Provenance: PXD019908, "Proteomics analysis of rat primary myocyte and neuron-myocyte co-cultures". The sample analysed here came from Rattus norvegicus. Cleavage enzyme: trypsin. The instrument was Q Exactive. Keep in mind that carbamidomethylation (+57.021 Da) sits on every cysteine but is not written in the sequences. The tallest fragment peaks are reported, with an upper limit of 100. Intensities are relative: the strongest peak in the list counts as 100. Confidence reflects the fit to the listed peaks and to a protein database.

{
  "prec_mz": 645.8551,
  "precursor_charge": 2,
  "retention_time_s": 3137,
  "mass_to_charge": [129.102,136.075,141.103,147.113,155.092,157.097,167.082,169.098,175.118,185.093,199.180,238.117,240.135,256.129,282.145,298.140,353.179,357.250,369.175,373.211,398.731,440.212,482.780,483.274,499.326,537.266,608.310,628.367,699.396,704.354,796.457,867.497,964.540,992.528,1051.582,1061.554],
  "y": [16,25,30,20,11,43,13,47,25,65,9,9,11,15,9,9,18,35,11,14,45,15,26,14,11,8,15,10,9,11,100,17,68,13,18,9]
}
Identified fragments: y(1) +K (147.11); y(3) +PL (357.25); y(5) +AA (499.33); y(6) +E (628.37); y(7) +A (699.40); y(8) +P (796.46); y(8)²⁺ (398.73); y(9) +A (867.50); y(10) +P (964.54); y(10)²⁺ (482.78); y(11) +S (1051.58); b(3) +AAP (240.14); y(1)-H2O (129.10); AP-CO internal (141.10); PS-CO internal (157.10); PS-H2O internal (167.08); AP internal (169.10); PS internal (185.09); APS-H2O internal (238.12); APS internal (256.13); PSP internal (282.15); PAE internal (298.14); APAE internal (369.18); PAEAA internal (440.21); PAPAEA internal (537.27)
Candidates:
- AAPSPAPAEAAPLK (prob. 99%)
Chemical formula: C58H95N15O18
Theoretical neutral mass: 1289.6980 Da
Mass error: -1.8 ppm
Matched intensity: 80%
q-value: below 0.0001
From protein: BAG family molecular chaperone regulator 3 (Bag3, Q156J1)
Protein positions: 398-411
Precursor neutral mass: 1289.696 Da
Order not shown by the fragments: A1-P3, P12-L13